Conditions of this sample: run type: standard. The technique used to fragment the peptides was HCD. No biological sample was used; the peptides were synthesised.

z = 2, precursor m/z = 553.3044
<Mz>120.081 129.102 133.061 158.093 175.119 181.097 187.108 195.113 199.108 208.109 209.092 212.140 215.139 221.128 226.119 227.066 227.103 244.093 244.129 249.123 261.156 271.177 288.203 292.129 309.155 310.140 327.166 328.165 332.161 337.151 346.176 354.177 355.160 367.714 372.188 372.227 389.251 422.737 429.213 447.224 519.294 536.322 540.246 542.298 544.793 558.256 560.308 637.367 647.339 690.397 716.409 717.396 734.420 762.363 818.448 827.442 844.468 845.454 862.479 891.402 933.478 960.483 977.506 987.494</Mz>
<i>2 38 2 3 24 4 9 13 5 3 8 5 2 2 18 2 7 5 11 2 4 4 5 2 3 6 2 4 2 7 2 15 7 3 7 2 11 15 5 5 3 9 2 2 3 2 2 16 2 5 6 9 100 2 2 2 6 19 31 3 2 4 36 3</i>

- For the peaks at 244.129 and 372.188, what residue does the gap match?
  gap=128.059; residue=glutamine (Q); residue mass=128.059

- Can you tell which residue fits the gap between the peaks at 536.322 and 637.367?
  gap=101.045; residue=threonine (T); residue mass=101.048

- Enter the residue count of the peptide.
  Residue count: 9.

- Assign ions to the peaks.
  175.119 → y1
288.203 → y2
389.251 → y3
536.322 → y4
637.367 → y5
734.420 → y6
367.714 → y6(2+)
862.479 → y7
977.506 → y8
244.129 → b2
372.188 → b3
158.093 → y1-17
271.177 → y2-17
372.227 → y3-17
519.294 → y4-17
716.409 → y6-18
717.396 → y6-17
844.468 → y7-18
845.454 → y7-17
422.737 → y7-18(2+)
960.483 → y8-17
226.119 → b2-18
227.103 → b2-17
354.177 → b3-18
355.160 → b3-17
544.793 → parent-17(2+)
181.097 → internal PT-18
199.108 → internal PT
215.139 → internal TL
221.128 → internal TF-28
244.093 → internal DQ
249.123 → internal TF
309.155 → internal QPT-18
327.166 → internal QPT
328.165 → internal PTF-18
346.176 → internal PTF
447.224 → internal PTFT
560.308 → internal PTFTL
120.081 → imm. F

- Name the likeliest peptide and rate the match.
  KDQPTFTLR
ID confidence: near certain

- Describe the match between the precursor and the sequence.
  Calc. m/z 553.3037, error +1.3 ppm.

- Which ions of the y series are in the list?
  y1, y2, y3, y4, y5, y6, y7 and y8.

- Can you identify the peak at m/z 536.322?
  m/z 536.322 is y4: the last 4 residues (FTLR), charge 1+.